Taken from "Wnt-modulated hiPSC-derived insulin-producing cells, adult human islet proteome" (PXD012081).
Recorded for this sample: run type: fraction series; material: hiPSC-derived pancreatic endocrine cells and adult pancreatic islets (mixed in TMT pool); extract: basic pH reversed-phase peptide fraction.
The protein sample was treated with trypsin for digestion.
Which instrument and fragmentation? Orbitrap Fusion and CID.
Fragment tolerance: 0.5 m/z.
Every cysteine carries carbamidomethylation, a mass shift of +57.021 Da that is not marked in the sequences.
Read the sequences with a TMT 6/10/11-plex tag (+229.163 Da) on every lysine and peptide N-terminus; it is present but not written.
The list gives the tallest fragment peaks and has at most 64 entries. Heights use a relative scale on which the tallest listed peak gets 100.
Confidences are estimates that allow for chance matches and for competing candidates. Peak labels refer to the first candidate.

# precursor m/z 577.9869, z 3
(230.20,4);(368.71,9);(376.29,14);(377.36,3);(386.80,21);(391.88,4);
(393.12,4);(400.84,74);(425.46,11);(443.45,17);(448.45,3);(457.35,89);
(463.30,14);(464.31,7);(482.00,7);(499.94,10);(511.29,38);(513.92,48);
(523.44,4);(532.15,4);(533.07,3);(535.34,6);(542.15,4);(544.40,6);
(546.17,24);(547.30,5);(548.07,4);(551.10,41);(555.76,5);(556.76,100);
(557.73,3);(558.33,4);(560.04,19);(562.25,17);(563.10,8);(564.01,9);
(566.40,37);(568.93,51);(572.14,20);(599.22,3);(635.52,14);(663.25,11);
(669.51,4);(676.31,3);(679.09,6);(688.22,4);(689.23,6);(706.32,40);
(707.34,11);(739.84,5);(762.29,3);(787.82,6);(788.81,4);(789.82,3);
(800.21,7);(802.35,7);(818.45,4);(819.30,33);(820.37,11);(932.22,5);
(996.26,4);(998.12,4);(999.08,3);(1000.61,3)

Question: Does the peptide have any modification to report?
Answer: Yes, it carries oxidation on M2.

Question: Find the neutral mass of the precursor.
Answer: 1730.939 Da, i.e. (m/z − 1.00728) × 3.

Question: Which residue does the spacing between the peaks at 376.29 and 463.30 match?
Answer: A gap of 87.01 fits serine (S), residue mass 87.03.

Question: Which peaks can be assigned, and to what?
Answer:
457.35	b6++
400.84	b5++
513.92	b7++
706.32	y4+
819.30	y5+
572.14	precursor-H2O+++
463.30	y2+
635.52	b9++
376.29	y1+
663.25	b4+
820.37	y5+ isotope
707.34	y4+ isotope
800.21	b5+
377.36	y1+ isotope
599.22	y8++

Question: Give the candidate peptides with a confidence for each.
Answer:
1. SM[Oxidation]AQHLIENSK, 99%

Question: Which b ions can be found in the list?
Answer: b4, b5, b6, b7 and b9.